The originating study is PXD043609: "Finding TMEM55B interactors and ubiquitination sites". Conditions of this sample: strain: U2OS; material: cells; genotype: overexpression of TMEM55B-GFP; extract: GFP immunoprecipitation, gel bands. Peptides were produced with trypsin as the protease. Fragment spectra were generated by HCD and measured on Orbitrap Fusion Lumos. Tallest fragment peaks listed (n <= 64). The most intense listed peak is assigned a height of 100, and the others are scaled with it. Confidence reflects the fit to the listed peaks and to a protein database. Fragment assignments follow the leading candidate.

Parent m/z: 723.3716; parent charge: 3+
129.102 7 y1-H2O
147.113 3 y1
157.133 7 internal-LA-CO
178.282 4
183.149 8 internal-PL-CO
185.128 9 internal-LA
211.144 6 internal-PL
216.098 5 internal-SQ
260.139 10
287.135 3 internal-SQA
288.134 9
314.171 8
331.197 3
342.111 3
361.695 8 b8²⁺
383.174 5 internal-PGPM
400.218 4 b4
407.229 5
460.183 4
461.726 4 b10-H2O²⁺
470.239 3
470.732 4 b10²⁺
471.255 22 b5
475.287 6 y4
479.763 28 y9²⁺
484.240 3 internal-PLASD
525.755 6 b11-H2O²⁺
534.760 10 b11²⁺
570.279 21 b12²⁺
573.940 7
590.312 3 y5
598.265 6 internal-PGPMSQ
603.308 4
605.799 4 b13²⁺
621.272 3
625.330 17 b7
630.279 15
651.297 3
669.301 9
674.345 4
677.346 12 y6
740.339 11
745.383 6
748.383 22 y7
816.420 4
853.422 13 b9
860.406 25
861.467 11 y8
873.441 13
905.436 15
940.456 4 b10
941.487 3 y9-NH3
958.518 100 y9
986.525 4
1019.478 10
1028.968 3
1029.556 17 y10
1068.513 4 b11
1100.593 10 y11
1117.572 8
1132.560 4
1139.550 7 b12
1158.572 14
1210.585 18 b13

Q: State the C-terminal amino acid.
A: Lysine, symbol K.

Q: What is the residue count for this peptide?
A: Its length is 22 residues.

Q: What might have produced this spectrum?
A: KAEAAPGPMSQAAPLASDSLQK
Confidence: 0.99

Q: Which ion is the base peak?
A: m/z 958.518 is assigned as y9, that is, the last 9 residues (PLASDSLQK), charge 1+.